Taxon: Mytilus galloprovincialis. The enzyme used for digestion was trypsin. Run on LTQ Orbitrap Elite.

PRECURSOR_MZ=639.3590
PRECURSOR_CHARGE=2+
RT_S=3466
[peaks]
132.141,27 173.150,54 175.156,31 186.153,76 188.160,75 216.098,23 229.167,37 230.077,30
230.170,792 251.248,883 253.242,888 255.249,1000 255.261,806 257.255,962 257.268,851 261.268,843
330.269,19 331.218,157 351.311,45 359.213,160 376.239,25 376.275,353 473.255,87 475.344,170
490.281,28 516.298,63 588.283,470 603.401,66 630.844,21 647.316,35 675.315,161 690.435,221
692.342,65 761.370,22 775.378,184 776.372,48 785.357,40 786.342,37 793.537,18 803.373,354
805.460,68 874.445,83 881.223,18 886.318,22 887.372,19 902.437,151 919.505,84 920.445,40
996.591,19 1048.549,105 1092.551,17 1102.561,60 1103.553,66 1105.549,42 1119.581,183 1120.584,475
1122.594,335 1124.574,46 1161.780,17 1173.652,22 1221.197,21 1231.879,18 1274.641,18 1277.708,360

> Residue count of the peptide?
Residue count: 7.

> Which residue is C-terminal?
Lysine (K)

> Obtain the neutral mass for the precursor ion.
1276.703 Da; that is (m/z − 1.00728) times 2.

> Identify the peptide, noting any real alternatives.
[TMT6plex]-ENDSQVK[TMT6plex]
Est. probability: 0.99

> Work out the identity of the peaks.
230.170 cleaved tag
588.283 b3
1277.708 precursor
803.373 b5
376.275 y1
690.435 y4
775.378 a5
475.344 y2
675.315 b4
359.213 b1
331.218 a1
902.437 b6
473.255 b2
919.505 y6
874.445 a6
805.460 y5
603.401 y3
785.357 b5-H2O
786.342 b5-NH3
647.316 a4
630.844 precursor-NH3^2+

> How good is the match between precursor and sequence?
Expected m/z 639.3587; deviation +0.4 ppm.

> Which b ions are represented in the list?
b1, b2, b3, b4, b5 and b6.

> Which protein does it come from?
Mitochondrial inner membrane protease ATP23 (MGAL_10B025349, A0A8B6HKL6), residues 83 to 89.